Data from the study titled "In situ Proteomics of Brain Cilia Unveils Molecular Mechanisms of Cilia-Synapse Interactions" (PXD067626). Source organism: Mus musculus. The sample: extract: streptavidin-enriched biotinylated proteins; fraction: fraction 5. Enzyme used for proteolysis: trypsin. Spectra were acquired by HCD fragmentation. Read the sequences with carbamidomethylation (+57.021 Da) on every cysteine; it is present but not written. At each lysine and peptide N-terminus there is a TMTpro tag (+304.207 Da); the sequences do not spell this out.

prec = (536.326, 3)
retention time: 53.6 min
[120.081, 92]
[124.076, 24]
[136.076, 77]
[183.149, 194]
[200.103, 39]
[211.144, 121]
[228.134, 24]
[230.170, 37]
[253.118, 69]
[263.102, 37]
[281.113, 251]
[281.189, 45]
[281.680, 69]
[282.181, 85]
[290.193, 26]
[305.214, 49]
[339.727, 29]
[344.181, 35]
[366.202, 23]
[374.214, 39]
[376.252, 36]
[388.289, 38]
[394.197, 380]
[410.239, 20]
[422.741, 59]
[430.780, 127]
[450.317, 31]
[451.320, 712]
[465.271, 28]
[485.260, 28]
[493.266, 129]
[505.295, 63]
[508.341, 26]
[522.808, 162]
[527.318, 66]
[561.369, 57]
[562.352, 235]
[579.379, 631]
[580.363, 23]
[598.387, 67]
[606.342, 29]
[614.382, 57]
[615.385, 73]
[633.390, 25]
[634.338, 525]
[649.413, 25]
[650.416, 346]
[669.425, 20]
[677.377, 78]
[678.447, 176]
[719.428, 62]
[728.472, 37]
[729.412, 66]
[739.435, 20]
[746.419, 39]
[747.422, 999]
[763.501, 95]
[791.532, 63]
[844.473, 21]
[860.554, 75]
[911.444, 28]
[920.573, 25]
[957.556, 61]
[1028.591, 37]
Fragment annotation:
* 183.149 = int LP-CO
* 200.103 = int AQ
* 211.144 = int LP
* 281.680 = y2-NH3^2+
* 282.181 = int PLA
* 290.193 = y2^2+
* 305.214 = cleaved tag
* 376.252 = b1
* 410.239 = int PLAQ
* 430.780 = y5^2+
* 451.320 = y1
* 505.295 = b2
* 561.369 = y2-H2O
* 562.352 = y2-NH3
* 579.379 = y2
* 606.342 = a3
* 633.390 = y3-NH3
* 634.338 = b3
* 650.416 = y3
* 719.428 = a4
* 729.412 = b4-H2O
* 747.422 = b4
* 763.501 = y4
* 844.473 = b5
* 860.554 = y5
* 957.556 = b6
* 1028.591 = b7
Candidate: AEELPLAQK
Reliability: very strong, 99%
PTMs: only the fixed ones | Molecular formula: C60[13C]14H125N13[15N]4O21 | Calculated mass: 1605.9587 Da | Share of listed intensity explained: 66% | Cleavages seen: 8 of 8 | Species: Mus musculus | Observed mass: 1605.956 Da | Order not shown by the fragments: none